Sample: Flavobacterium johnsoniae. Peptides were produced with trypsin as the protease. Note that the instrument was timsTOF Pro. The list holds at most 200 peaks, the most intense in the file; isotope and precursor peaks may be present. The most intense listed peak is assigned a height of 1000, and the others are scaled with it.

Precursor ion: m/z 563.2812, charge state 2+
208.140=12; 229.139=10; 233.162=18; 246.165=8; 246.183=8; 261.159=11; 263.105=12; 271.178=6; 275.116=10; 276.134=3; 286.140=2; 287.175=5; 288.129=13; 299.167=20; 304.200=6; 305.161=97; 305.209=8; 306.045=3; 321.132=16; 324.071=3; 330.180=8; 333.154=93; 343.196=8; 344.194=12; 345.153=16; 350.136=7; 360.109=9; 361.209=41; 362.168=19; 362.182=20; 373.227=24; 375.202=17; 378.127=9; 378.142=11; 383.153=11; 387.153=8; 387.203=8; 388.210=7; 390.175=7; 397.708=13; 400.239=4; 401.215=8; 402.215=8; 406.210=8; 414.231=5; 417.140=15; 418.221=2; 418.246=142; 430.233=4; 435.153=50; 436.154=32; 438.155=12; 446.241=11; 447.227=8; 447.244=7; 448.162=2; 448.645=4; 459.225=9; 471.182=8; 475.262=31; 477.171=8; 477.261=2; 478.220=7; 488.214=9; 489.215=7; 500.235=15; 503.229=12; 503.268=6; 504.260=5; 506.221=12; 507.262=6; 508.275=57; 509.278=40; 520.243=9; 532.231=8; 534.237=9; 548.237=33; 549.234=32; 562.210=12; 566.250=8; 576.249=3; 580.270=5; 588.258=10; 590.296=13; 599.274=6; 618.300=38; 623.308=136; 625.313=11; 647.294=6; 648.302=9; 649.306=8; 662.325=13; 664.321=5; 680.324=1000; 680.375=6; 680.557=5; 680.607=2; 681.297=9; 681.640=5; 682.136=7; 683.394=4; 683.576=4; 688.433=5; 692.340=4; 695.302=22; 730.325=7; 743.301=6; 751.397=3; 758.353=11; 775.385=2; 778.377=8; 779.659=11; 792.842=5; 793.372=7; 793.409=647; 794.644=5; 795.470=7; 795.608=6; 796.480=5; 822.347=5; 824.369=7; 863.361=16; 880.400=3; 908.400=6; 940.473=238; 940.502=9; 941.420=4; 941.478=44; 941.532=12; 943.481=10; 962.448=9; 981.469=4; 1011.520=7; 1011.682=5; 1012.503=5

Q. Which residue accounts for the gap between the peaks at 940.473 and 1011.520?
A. Here the gap is 71.047, a match for alanine (A) with its residue mass of 71.037.

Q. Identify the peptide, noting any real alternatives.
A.
1. GGAFLGDFDVK, 99%

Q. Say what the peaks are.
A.
  246.18 y2
  261.16 FL internal
  276.13 GAF internal
  286.14 LGD internal
  305.16 a4
  333.15 b4
  343.20 y3-18
  361.21 y3
  378.13 DFD internal
  418.25 a5
  435.15 GDFD internal
  446.24 b5
  503.27 b6
  508.28 y4
  509.28 y4 iso1
  590.30 a7
  618.30 b7
  623.31 y5
  662.33 y6-18
  680.32 y6
  775.39 y7-18
  793.41 y7
  880.40 b9
  940.47 y8
  941.48 y8 iso1
  1011.52 y9

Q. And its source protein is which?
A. Outer membrane protein beta-barrel domain-containing protein (Fjoh_0125, A5FNR0), residues 80 to 90.